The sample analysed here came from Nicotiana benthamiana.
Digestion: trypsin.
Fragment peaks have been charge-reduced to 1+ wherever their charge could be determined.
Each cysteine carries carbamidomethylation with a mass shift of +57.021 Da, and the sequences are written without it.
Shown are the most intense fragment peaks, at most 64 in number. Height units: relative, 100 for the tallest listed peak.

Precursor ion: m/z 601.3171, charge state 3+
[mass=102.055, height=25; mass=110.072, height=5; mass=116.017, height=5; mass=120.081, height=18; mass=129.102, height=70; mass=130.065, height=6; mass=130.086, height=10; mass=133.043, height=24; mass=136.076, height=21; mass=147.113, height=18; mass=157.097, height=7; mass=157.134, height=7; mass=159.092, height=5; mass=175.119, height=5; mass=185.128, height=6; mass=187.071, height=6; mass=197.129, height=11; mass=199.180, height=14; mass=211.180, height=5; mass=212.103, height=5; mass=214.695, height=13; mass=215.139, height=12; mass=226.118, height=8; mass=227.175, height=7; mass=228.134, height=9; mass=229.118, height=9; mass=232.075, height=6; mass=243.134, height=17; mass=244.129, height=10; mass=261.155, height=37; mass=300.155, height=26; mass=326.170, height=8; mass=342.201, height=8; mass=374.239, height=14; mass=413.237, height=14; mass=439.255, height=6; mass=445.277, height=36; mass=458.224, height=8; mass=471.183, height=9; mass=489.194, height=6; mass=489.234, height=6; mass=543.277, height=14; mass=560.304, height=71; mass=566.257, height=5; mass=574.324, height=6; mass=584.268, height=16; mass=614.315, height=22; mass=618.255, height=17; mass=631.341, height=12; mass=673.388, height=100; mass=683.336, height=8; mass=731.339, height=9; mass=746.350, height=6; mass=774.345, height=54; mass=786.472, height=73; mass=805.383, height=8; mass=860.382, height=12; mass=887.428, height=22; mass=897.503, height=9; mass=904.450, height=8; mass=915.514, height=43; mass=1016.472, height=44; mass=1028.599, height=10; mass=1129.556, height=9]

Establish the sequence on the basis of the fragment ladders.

Neutral precursor mass: 1800.929 Da, from m/z 601.3171 at charge 3+.

The y series is read from the C-terminus and starts from water plus a proton (19.018):
y1 147.113: +128.095 = K
y2 261.155: +114.042 = N
y3 374.239: +113.084 = L/I
y4 445.277: +71.038 = A
y5 560.304: +115.027 = D
y6 673.388: +113.084 = L/I
y7 786.472: +113.084 = L/I
y8 915.514: +129.042 = E
y9 1028.599: +113.085 = L/I
Gap between the last y ion and the whole peptide (MH+): 773.34 = an unassigned stretch

Reading from the N-terminal end, the b series starts at a proton (1.007):
b? 157.097: +156.090 = possibly R, or G + V
b? 543.277: +386.180 = an unassigned stretch
b? 614.315: +71.038 = A
b? 774.345: +160.030 = C(+57.02)
b? 887.428: +113.083 = L/I
b? 1016.472: +129.044 = E
b? 1129.556: +113.084 = L/I

Partial sequence: <156.090><386.180>ACLELLDALNK. Mass does not tell L from I, so L stands for either.

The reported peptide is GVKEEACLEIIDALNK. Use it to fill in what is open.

GV accounts for the 156.090 gap (calc. 156.090).
KEE accounts for the 386.180 gap (calc. 386.180).
Peptide mass: 1800.929 Da (calculated).

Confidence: confident, 99%
Assignments:
147.11  y1
261.16  y2
374.24  y3
445.28  y4
560.30  y5
673.39  y6
786.47  y7
915.51  y8
1028.60  y9
157.10  b2
543.28  b5
614.32  b6
774.35  b7
887.43  b8
1016.47  b9
1129.56  b10
130.09  y1-NH3
244.13  y2-NH3
897.50  y8-H2O
129.10  a2
746.35  a7
157.13  AL-CO internal
185.13  AL internal
187.07  DA internal
199.18  II-CO internal
215.14  LE-CO internal
227.18  II internal
228.13  LN internal
229.12  ID internal
232.08  AC internal
243.13  LE internal
300.16  IDA internal
342.20  IID internal
413.24  IIDA internal
458.22  KEEA internal
102.06  imm. E
133.04  imm. C(cam)